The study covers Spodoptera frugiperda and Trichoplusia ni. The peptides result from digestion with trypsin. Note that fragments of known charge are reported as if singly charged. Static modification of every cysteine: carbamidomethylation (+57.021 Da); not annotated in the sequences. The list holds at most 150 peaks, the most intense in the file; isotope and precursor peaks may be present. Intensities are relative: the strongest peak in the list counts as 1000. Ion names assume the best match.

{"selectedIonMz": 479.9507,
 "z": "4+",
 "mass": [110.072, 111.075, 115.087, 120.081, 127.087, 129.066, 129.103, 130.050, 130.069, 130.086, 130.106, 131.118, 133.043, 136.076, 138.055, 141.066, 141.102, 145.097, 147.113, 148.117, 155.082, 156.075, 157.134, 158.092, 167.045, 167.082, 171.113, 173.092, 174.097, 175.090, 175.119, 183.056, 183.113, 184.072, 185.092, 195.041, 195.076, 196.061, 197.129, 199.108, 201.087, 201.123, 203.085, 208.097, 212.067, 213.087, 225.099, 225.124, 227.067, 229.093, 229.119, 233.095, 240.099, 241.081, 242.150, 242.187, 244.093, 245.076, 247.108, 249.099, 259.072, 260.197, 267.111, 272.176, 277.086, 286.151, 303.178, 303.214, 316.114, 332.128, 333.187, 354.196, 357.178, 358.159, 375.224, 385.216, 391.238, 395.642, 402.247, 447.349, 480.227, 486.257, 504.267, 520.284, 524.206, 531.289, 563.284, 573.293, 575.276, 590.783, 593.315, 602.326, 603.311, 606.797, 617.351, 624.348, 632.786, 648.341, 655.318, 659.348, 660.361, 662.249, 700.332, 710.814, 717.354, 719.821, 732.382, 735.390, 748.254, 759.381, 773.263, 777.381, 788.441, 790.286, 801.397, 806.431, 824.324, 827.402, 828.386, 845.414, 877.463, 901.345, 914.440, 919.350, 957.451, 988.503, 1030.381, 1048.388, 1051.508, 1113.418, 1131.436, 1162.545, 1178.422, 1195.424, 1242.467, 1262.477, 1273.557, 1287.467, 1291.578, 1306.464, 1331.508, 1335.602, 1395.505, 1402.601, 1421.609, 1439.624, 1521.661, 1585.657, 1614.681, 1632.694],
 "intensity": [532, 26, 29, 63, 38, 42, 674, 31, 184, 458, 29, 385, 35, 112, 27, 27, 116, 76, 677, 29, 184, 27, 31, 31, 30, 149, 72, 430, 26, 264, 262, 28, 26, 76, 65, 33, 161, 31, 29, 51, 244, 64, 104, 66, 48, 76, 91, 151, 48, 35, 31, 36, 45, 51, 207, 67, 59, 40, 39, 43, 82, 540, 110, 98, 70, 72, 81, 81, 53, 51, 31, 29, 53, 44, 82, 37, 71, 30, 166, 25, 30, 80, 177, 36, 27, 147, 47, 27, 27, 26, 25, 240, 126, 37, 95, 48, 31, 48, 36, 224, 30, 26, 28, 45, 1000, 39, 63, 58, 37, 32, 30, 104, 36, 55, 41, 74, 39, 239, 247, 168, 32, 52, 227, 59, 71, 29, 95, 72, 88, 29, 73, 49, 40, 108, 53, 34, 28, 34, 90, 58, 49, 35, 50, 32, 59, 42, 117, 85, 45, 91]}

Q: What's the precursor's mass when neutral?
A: M = (m/z − 1.00728) × 4 = 1915.774 Da.

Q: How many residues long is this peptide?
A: The peptide is 15 residues long.

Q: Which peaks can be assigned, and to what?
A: y1 = 147.11 | y2 = 260.20 | y3 = 391.24 | y4 = 520.28 | y5 = 648.34 | y6 = 777.38 | y7 = 914.44 | y8 = 1051.51 | y11^2+ = 719.82 | y12 = 1585.66 | b2 = 203.09 | b3 = 332.13 | y1-18 = 129.10 | y1-17 = 130.09 | y2-18 = 242.19 | y10-18 = 1291.58 | y11-17 = 1421.61 | y11-18^2+ = 710.81 | y12-64 = 1521.66 | a2 = 175.09 | immonium H = 110.07 | immonium H M+1 = 111.08 | y1 M+1 = 148.12

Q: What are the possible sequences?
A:
1) MAEM[Oxidation]EEEHHEQEMLK, 99%